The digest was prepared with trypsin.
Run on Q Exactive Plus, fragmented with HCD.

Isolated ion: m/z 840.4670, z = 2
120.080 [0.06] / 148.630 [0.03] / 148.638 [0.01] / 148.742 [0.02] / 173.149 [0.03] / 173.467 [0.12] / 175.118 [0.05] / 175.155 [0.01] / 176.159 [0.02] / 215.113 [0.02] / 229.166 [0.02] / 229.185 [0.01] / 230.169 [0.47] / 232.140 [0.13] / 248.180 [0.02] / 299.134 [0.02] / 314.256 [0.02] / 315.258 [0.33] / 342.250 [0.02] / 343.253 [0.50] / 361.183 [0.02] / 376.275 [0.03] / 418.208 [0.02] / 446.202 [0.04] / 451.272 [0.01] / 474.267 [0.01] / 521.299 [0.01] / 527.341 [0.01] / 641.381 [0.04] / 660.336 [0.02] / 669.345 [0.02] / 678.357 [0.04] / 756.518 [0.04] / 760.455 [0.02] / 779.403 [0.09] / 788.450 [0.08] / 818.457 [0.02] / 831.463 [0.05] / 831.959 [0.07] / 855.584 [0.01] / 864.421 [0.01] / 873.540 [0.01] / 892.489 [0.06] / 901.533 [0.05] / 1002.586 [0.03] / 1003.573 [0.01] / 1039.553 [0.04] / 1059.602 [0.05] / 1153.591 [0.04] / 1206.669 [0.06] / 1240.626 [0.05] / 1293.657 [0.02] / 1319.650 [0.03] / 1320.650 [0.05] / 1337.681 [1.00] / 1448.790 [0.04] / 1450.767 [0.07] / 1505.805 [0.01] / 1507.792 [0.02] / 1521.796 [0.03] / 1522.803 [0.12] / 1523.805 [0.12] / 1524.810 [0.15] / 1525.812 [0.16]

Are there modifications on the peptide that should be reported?
Yes, this peptide carries a TMT 6/10/11-plex tag on the N-terminus.

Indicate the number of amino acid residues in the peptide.
The peptide is 13 residues long.

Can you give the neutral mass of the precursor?
The value is 1678.919 Da, the product of (m/z − 1.00728) and 2.

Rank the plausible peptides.
(tmt)-LPSNFITGFLEGR (secure)

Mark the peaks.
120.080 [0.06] immonium F / 148.630 [0.03] unknown / 148.638 [0.01] unknown / 148.742 [0.02] unknown / 173.149 [0.03] unknown / 173.467 [0.12] unknown / 175.118 [0.05] y(1) / 175.155 [0.01] unknown / 176.159 [0.02] unknown / 215.113 [0.02] y(2)-NH3 / 229.166 [0.02] unknown / 229.185 [0.01] unknown / 230.169 [0.47] cleaved tag / 232.140 [0.13] y(2) / 248.180 [0.02] unknown / 299.134 [0.02] internal PSN / 314.256 [0.02] unknown / 315.258 [0.33] a(1) / 342.250 [0.02] unknown / 343.253 [0.50] b(1) / 361.183 [0.02] y(3) / 376.275 [0.03] unknown / 418.208 [0.02] unknown / 446.202 [0.04] internal PSNF / 451.272 [0.01] unknown / 474.267 [0.01] y(4) / 521.299 [0.01] unknown / 527.341 [0.01] b(3) / 641.381 [0.04] b(4) / 660.336 [0.02] internal PSNFIT / 669.345 [0.02] y(12) 2+ / 678.357 [0.04] y(6) / 756.518 [0.04] unknown / 760.455 [0.02] a(5) / 779.403 [0.09] y(7) / 788.450 [0.08] b(5) / 818.457 [0.02] unknown / 831.463 [0.05] precursor-H2O 2+ / 831.959 [0.07] precursor-NH3 2+ / 855.584 [0.01] unknown / 864.421 [0.01] unknown / 873.540 [0.01] a(6) / 892.489 [0.06] y(8) / 901.533 [0.05] b(6) / 1002.586 [0.03] b(7) / 1003.573 [0.01] unknown / 1039.553 [0.04] y(9) / 1059.602 [0.05] b(8) / 1153.591 [0.04] y(10) / 1206.669 [0.06] b(9) / 1240.626 [0.05] y(11) / 1293.657 [0.02] unknown / 1319.650 [0.03] unknown / 1320.650 [0.05] y(12)-NH3 / 1337.681 [1.00] y(12) / 1448.790 [0.04] b(11) / 1450.767 [0.07] unknown / 1505.805 [0.01] b(12) / 1507.792 [0.02] unknown / 1521.796 [0.03] unknown / 1522.803 [0.12] unknown / 1523.805 [0.12] unknown / 1524.810 [0.15] unknown / 1525.812 [0.16] unknown

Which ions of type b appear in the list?
b1, b3, b4, b5, b6, b7, b8, b9, b11 and b12.

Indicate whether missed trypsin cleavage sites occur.
There are none.

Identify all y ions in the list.
y1, y2, y3, y4, y6, y7, y8, y9, y10, y11 and y12.